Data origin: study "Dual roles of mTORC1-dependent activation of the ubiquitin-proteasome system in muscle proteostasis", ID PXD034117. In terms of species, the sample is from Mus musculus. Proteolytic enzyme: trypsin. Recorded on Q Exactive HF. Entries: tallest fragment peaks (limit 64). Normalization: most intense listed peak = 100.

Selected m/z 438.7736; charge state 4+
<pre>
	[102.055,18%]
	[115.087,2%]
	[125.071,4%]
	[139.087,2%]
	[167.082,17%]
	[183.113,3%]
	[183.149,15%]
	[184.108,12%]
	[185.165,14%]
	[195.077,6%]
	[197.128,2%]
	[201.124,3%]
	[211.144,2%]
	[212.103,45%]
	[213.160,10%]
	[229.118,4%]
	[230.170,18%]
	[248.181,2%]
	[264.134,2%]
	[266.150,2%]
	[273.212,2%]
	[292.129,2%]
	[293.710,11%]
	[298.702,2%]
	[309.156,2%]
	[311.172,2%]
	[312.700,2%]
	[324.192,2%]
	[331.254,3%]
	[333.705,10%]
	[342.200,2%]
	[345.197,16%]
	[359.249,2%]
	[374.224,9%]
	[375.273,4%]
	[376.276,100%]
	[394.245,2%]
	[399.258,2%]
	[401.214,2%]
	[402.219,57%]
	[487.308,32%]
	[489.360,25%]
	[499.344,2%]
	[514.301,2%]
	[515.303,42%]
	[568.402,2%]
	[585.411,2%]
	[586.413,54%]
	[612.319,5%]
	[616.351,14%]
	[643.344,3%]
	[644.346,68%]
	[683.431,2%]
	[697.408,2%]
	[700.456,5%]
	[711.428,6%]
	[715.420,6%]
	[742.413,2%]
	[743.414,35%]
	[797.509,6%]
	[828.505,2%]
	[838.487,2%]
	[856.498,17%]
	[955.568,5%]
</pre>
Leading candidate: [+229.1629]-DGLEVIVPNPIK[+229.1629] 0.99
Mods: a TMT 6/10/11-plex tag on the N-terminus and a TMT 6/10/11-plex tag on K12
Monoisotopic mass: 1751.0599 Da
Error: +3.1 ppm
Organism: Mus musculus
Precursor neutral mass: 1751.065 Da
Ion assignments:
376.276  y1
489.360  y2
586.413  y3
293.710  y3^2
700.456  y4
797.509  y5
399.258  y5^2
345.197  b1
402.219  b2
515.303  b3
644.346  b4
743.414  b5
856.498  b6
955.568  b7
359.249  y1-NH3
568.402  y3-H2O
683.431  y4-NH3
838.487  b6-H2O
374.224  a2
487.308  a3
616.351  a4
715.420  a5
828.505  a6
183.149  internal PI-CO
184.108  internal PN-CO
185.165  internal VI-CO
197.128  internal VP
201.124  internal EV-CO
211.144  internal PI
212.103  internal PN
213.160  internal VI
229.118  internal EV
309.156  internal PNP
311.172  internal VPN
324.192  internal LEV-H2O
342.200  internal LEV
102.055  Imm-E
230.170  whole tag